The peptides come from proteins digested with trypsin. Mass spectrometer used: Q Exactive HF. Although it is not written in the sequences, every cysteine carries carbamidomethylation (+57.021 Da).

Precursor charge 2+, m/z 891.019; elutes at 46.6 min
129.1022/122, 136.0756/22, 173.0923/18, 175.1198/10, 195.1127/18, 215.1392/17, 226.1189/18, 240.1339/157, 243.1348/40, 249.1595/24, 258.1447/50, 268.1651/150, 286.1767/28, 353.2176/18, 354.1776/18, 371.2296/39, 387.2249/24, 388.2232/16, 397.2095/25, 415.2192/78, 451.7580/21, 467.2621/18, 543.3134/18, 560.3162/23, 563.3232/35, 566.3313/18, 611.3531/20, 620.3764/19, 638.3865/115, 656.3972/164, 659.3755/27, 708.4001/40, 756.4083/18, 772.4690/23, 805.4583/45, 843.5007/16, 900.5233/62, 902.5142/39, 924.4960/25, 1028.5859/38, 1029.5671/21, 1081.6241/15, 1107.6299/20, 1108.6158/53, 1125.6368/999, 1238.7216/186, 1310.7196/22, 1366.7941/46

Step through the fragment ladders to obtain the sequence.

In neutral form, the 2+ precursor at m/z 891.019 has a mass of 1780.023 Da.

From the C-terminus, the y series, with water plus one proton (19.018) as its origin:
y1 175.1198: +156.1020 = R
y ion 560.3162: +385.1964 = a gap (residues unknown)
y ion 659.3755: +99.0593 = V
y ion 772.4690: +113.0935 = L/I
y ion 843.5007: +71.0317 = A
y ion 900.5233: +57.0226 = G
y ion 1028.5859: +128.0626 = Q
y ion 1125.6368: +97.0509 = P
y ion 1238.7216: +113.0848 = L/I
Remaining mass between the last y ion and MH+: 542.31 = a gap (residues unknown)

Take a proton (1.007) as the start and read the b series from the N-terminus:
b2 173.0923: +172.0850 = a gap consistent with A + T
b3 286.1767: +113.0844 = L/I
b4 415.2192: +129.0425 = E
b5 543.3134: +128.0942 = K
b6 656.3972: +113.0838 = L/I

So far the sequence reads [172.0850 Da]LEKLPQGALV[385.1964 Da]R, with masses in place of the unread parts. L = Leu or Ile.

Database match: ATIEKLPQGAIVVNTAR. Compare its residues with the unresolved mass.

AT weighs 172.085, for the gap of 172.0850.
VNTA weighs 385.196, for the gap of 385.1964.
Whole peptide: calculated 1780.021 Da, measured 1780.023.

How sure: high, 99%
Interpreted peaks: {"173.0923": "b2", "175.1198": "y1", "215.1392": "TI internal", "226.1189": "PQ internal", "240.1339": "EK-H2O internal", "243.1348": "IE internal", "258.1447": "EK internal", "268.1651": "b3-H2O", "286.1767": "b3", "353.2176": "IEK-H2O internal", "354.1776": "PQGA internal", "371.2296": "IEK internal", "387.2249": "a4", "397.2095": "b4-H2O", "415.2192": "b4", "467.2621": "PQGAI internal", "543.3134": "b5", "560.3162": "y5", "563.3232": "y11 2+", "566.3313": "PQGAIV internal", "638.3865": "b6-H2O", "656.3972": "b6", "659.3755": "y6", "772.4690": "y7", "843.5007": "y8", "900.5233": "y9", "1028.5859": "y10", "1107.6299": "y11-H2O", "1108.6158": "y11-NH3", "1125.6368": "y11", "1238.7216": "y12"}